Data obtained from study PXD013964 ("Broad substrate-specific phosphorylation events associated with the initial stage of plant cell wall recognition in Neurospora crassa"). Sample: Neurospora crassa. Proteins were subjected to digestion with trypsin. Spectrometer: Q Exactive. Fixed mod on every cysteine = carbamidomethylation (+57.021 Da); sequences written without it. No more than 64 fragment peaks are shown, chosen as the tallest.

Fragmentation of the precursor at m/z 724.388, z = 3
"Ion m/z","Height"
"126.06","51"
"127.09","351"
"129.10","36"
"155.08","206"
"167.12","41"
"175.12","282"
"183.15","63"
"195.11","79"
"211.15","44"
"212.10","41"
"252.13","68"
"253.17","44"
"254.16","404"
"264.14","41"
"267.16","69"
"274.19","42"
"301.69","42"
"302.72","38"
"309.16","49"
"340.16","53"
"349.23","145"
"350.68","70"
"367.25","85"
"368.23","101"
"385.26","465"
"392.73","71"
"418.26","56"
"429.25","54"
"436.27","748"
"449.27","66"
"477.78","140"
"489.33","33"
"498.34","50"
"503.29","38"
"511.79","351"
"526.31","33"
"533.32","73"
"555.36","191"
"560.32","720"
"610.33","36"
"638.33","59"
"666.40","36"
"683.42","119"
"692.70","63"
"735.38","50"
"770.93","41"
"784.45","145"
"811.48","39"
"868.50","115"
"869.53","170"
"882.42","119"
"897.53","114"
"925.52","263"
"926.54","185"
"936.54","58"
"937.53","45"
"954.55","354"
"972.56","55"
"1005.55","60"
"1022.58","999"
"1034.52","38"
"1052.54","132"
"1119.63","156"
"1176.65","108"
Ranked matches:
  RPLS[Phospho]PPPGLGPPGGQQGLPIR - 0.99
Modifications: phosphorylation on S4
Monoisotopic mass: 2170.1412 Da
Bonds covered: 15 of 20
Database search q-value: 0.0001
Measured neutral mass: 2170.142 Da
Identified fragments: 127.09 (internal PG-CO) | 155.08 (internal PG) | 167.12 (internal PP-CO) | 175.12 (y1) | 183.15 (internal PL-CO) | 195.11 (internal PP) | 211.15 (internal PL) | 212.10 (internal PGG) | 252.13 (internal PPG) | 254.16 (b2) | 267.16 (b5-H3PO4++) | 309.16 (internal GPPG) | 340.16 (internal PGGQ) | 349.23 (b3-H2O) | 367.25 (b3) | 368.23 (y3-NH3) | 385.26 (y3) | 392.73 (b8-H3PO4++) | 436.27 (b4-H3PO4) | 449.27 (b9-H3PO4++) | 477.78 (b10-H3PO4++) | 498.34 (y4) | 511.79 (y10++) | 526.31 (b11-H3PO4++) | 533.32 (b5-H3PO4) | 555.36 (y5) | 560.32 (y11++) | 666.40 (y6-NH3) | 683.42 (y6) | 770.93 (y16++) | 784.45 (b8-H3PO4) | 811.48 (y7) | 868.50 (y8) | 882.42 (b8) | 897.53 (b9-H3PO4) | 925.52 (y9) | 954.55 (b10-H3PO4) | 1005.55 (y10-NH3) | 1022.58 (y10) | 1034.52 (b10-H2O) | 1052.54 (b10) | 1119.63 (y11) | 1176.65 (y12)